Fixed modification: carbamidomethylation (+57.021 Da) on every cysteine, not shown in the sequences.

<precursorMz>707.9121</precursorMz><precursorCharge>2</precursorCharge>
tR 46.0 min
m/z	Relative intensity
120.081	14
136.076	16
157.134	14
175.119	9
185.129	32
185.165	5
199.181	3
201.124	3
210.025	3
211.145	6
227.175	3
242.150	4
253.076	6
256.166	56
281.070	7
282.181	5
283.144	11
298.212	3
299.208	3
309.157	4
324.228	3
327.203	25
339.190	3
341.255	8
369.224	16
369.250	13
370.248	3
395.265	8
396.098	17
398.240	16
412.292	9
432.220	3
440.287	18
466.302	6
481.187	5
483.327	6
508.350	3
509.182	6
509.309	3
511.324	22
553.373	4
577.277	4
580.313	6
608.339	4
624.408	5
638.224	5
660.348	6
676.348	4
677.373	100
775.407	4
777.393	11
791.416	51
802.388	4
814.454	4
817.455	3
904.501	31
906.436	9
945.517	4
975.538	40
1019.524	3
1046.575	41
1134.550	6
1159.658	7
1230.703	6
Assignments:
ion	m/z
y1	175.119
y3	369.224
y6	677.373
y7	791.416
y8	904.501
y9	975.538
y10	1046.575
y11	1159.658
y12	1230.703
b2	185.129
b3	256.166
b4	369.250
b5	440.287
b6	511.324
b7	624.408
y6-17	660.348
a2	157.134
a4	341.255
a5	412.292
a6	483.327
int(LAL)	298.212
int(NPP)	309.157
int(ALAA)	327.203
Likeliest peptide: ALALAALNPPNPPR
Assignment confidence: 0.99
Chemical formula: C64H107N19O17 | Mass error: +0.3 ppm | Protein match: PmbA protein (pmbA, P73501) | Location: 78-91 | Protein's organism: Synechocystis sp. | Neutral mass: 1413.810 Da | Residues whose order the peaks leave open: A1-L2, P9-N11

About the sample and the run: Origin (species): Synechocystis sp. PCC 6803 substr. GT-I. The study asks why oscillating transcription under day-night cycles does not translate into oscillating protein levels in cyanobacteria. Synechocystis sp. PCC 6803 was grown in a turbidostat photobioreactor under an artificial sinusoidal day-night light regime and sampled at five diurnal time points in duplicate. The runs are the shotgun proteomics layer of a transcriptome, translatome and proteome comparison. Sample conditions: strain: PCC 6803 substrain GT-I; material: cells; medium: BG-11; setting: turbidostat photobioreactor, artificial day-night light regime, 7% CO2. Proteolysis was carried out with trypsin. The fragmentation method was HCD, and the measurements were made on Q Exactive HF.